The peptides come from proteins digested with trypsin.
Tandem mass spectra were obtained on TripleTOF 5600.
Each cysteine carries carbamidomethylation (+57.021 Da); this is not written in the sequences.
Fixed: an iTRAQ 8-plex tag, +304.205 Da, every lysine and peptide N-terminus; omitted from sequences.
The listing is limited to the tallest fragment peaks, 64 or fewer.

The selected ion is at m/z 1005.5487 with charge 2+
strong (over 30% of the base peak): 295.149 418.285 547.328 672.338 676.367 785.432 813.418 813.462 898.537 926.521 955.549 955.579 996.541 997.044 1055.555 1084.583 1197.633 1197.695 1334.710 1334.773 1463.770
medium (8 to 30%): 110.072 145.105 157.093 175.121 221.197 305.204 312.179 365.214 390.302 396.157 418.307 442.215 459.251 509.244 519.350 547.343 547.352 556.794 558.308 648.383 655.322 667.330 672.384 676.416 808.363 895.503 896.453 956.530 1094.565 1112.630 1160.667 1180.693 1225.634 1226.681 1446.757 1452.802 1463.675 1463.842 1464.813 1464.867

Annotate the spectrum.
m/z 785.432: y6
m/z 1084.583: y9
m/z 926.521: b5
m/z 955.549: y8
m/z 1463.770: y12
m/z 997.044: precursor-NH3++
m/z 1334.710: y11
m/z 1055.555: b6
m/z 898.537: y7
m/z 1197.695: y10
m/z 996.541: precursor-H2O++
m/z 295.149: y2-NH3
m/z 175.121: y1
m/z 1452.802: b10
m/z 655.322: y5-NH3
m/z 110.072: H immonium
m/z 312.179: y2
m/z 547.343: b2
m/z 1094.565: b7-H2O
m/z 442.215: y3-NH3
m/z 459.251: y3
m/z 556.794: b7++
m/z 519.350: a2
m/z 1446.757: y12-NH3
m/z 558.308: y4
m/z 648.383: a3
m/z 390.302: a1

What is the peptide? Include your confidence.
LEEHLEGIINVFHR
P(correct): 0.99
Also possible: none found

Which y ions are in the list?
y1, y2, y3, y4, y6, y7, y8, y9, y10, y11 and y12.